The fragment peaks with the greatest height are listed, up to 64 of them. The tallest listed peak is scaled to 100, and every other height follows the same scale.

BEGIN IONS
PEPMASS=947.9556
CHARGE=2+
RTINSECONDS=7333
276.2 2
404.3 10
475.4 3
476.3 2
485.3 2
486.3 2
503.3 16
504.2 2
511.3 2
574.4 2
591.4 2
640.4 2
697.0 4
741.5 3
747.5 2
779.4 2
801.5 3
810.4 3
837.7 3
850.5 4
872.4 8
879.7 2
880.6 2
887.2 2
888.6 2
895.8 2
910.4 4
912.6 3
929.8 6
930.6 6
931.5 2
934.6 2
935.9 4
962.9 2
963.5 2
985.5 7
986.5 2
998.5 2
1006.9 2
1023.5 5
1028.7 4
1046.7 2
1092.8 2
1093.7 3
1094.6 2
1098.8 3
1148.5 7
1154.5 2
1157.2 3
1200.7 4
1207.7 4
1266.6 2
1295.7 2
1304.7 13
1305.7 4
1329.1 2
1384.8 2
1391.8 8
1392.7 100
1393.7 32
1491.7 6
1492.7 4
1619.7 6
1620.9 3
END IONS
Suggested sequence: FQQVPFYIMTESYGGK
Match confidence: near certain
Also possible: none
Modifications: none; Chemical formula: C89H127N19O25S; Calculated monoisotopic mass: 1893.8971 Da; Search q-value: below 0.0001
Interpreted peaks:
276.2 → b2
404.3 → b3
475.4 → a4
485.3 → b4-H2O
486.3 → b4-NH3
503.3 → b4
504.2 → b4 isotope
511.3 → y5
640.4 → y6
697.0 → y12 2+
741.5 → y7
801.5 → y14-H2O 2+
810.4 → y14 2+
872.4 → y8
910.4 → b7
985.5 → y9
986.5 → y9 isotope
1023.5 → b8
1148.5 → y10
1384.8 → b11
1392.7 → y12
1393.7 → y12 isotope
1491.7 → y13
1492.7 → y13 isotope
1619.7 → y14
1620.9 → y14 isotope

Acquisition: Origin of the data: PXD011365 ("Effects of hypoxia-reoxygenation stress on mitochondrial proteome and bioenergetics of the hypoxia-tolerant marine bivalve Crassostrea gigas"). The sample derives from Magallana gigas. Experimental condition: material: gill mitochondria; extract: phosphoprotein-enriched mitochondrial proteins. Protein cleavage by trypsin. Method used for fragmentation: CID. MS2 resolution: low (0.5 m/z tolerance).